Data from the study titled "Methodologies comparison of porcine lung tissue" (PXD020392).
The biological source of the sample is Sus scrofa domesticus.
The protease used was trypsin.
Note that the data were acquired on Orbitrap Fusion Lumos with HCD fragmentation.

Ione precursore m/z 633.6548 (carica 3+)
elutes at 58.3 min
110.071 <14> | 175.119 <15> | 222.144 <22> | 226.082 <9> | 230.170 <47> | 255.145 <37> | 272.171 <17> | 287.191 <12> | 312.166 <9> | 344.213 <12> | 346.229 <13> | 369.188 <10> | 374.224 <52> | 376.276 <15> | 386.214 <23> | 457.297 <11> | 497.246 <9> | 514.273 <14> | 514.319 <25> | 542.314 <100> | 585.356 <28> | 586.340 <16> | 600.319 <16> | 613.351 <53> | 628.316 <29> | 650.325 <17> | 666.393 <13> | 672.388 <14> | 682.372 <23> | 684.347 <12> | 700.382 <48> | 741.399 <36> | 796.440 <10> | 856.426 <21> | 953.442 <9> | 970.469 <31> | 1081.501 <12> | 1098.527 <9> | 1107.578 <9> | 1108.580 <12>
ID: (+229.16)-GSPAASTQNDLNQGGPR, probability 99%
Formula: C74[13C]4H128N25[15N]O29
Theoretical neutral mass: 1897.9445 Da
Explained intensity: 79%
Bonds covered: 14 of 16
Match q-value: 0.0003
Peak annotations:
110.071 <14> [?] | 175.119 <15> [y1+] | 222.144 <22> [?] | 226.082 <9> [?] | 230.170 <47> [cleaved tag] | 255.145 <37> [y2-NH3+] | 272.171 <17> [y2+] | 287.191 <12> [b1+] | 312.166 <9> [y3-NH3+] | 344.213 <12> [?] | 346.229 <13> [a2+] | 369.188 <10> [y4-NH3+] | 374.224 <52> [b2+] | 376.276 <15> [?] | 386.214 <23> [y4+] | 457.297 <11> [?] | 497.246 <9> [y5-NH3+] | 514.273 <14> [y5+] | 514.319 <25> [a4+] | 542.314 <100> [b4+] | 585.356 <28> [a5+] | 586.340 <16> [?] | 600.319 <16> [?] | 613.351 <53> [b5+] | 628.316 <29> [y6+] | 650.325 <17> [?] | 666.393 <13> [?] | 672.388 <14> [a6+] | 682.372 <23> [b6-H2O+] | 684.347 <12> [?] | 700.382 <48> [b6+] | 741.399 <36> [y7+] | 796.440 <10> [?] | 856.426 <21> [y8+] | 953.442 <9> [y9-NH3+] | 970.469 <31> [y9+] | 1081.501 <12> [y10-NH3+] | 1098.527 <9> [y10+] | 1107.578 <9> [?] | 1108.580 <12> [?]